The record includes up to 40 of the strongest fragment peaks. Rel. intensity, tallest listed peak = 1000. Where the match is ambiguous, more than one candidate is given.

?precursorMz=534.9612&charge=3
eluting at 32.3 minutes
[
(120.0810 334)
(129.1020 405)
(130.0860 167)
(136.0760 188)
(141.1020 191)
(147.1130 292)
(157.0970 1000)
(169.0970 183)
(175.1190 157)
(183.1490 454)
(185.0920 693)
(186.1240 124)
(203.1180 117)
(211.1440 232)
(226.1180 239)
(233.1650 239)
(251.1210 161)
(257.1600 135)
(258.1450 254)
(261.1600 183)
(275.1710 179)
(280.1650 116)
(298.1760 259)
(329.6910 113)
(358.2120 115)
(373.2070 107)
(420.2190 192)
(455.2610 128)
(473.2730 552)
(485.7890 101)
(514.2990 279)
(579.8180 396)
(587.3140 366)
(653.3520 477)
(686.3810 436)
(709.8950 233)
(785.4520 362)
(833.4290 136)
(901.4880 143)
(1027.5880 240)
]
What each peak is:
y1+ 147.1130
y2+ 275.1710
y4+ 473.2730
y5+ 587.3140
y6+ 686.3810
y7+ 785.4520
y8++ 485.7890
y9+ 1027.5880
y9++ 514.2990
y10++ 579.8180
y11++ 653.3520
y12++ 709.8950
b2+ 185.0920
b3+ 298.1760
y1-H2O+ 129.1020
y1-NH3+ 130.0860
y2-H2O+ 257.1600
y2-NH3+ 258.1450
y3-H2O+ 358.2120
y4-H2O+ 455.2610
b3-H2O+ 280.1650
a2+ 157.0970
internal PL-CO 183.1490
internal PL 211.1440
internal LF-CO 233.1650
internal LF 261.1600
imm F 120.0810
Leading candidate: SPLFMGK[+57.0215]VVNPTQK
How sure: 90%
Mods: carbamidomethylation on K7
Molecular formula: C72H119N19O20S
Mass error: +1.1 ppm
Explained intensity: 81%
Bonds covered: 11 of 13
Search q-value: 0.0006
Neutral mass: 1601.862 Da

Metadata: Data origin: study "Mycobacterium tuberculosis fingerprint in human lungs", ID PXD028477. Species in the dataset: Homo sapiens and Mycobacterium tuberculosis H37Rv. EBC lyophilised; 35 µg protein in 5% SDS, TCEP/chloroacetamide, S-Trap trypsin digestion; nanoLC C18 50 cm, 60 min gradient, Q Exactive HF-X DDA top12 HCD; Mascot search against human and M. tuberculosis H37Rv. Experimental condition: material: exhaled breath condensate; extract: total protein, trypsin digest. The protease used was trypsin. The instrument in this experiment was Q Exactive HF-X.